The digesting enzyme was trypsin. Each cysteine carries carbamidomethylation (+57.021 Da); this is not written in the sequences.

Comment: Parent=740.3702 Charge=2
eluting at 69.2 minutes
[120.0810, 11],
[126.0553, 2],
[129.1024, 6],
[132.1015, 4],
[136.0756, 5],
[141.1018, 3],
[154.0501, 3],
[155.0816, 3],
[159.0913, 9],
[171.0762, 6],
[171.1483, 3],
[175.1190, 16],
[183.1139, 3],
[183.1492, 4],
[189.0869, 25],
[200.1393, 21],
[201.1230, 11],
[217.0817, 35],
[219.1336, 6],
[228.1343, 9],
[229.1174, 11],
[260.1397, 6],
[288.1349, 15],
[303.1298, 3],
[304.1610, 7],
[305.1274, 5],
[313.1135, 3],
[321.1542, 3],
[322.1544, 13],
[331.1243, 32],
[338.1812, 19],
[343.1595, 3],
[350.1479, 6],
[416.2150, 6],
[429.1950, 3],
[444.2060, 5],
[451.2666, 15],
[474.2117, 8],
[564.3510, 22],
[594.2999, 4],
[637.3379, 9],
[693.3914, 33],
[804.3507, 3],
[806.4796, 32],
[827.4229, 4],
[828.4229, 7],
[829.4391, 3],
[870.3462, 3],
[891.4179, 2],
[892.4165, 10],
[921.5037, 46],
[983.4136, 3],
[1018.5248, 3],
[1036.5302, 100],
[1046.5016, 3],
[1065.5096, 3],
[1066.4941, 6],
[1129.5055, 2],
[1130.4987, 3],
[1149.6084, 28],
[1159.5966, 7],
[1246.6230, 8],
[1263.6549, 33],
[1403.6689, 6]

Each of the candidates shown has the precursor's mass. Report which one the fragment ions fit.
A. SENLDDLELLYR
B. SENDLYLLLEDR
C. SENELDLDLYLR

The peptide is SENLDDLELLYR (A). The b and y ion matches total 13 for A, 6 for B and 7 for C.

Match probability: 0.99
Identified fragments:
175.1190  y(1)
338.1812  y(2)
451.2666  y(3)
564.3510  y(4)
693.3914  y(5)
806.4796  y(6)
921.5037  y(7)
1036.5302  y(8)
1149.6084  y(9)
1263.6549  y(10)
217.0817  b(2)
331.1243  b(3)
444.2060  b(4)
321.1542  y(2)-NH3
1018.5248  y(8)-H2O
1246.6230  y(10)-NH3
313.1135  b(3)-H2O
189.0869  a(2)
303.1298  a(3)
416.2150  a(4)
200.1393  internal NL-CO
201.1230  internal LD-CO
228.1343  internal NL
229.1174  internal LD
343.1595  internal NLD
136.0756  imm(Y)